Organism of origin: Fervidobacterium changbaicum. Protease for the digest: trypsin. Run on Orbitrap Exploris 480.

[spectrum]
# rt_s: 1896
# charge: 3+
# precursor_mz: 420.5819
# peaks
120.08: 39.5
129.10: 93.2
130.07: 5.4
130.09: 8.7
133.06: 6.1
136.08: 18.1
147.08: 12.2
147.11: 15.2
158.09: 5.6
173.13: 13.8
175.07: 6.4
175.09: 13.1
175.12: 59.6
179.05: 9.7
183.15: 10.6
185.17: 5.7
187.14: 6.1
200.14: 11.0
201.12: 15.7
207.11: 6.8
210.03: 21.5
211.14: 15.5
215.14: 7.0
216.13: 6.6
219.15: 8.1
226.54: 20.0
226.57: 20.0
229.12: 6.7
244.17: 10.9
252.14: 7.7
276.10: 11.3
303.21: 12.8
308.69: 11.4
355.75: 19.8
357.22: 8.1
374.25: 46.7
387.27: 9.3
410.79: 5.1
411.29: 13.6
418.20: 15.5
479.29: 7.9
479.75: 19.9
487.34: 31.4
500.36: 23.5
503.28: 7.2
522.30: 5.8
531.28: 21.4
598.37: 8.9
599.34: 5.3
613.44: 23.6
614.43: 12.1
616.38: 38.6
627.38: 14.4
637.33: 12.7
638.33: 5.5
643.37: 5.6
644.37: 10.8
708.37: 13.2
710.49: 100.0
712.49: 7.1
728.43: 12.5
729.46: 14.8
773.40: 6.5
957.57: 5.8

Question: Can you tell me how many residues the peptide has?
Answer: Residue count: 11.

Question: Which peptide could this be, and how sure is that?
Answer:
  SSKDILEIAKR | 99%

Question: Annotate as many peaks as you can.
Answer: 147.08 -> a2 | 158.09 -> y1-NH3 | 175.07 -> b2 | 175.12 -> y1 | 244.17 -> y4++ | 303.21 -> y2 | 308.69 -> y5++ | 357.22 -> y3-NH3 | 374.25 -> y3 | 418.20 -> b4 | 479.29 -> y8++ | 487.34 -> y4 | 503.28 -> a5 | 531.28 -> b5 | 598.37 -> y5-H2O | 599.34 -> y5-NH3 | 616.38 -> y5 | 644.37 -> b6 | 729.46 -> y6 | 773.40 -> b7 | 957.57 -> y8

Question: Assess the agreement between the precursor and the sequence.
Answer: By calculation the m/z is 420.5821, which means an error of -0.5 ppm.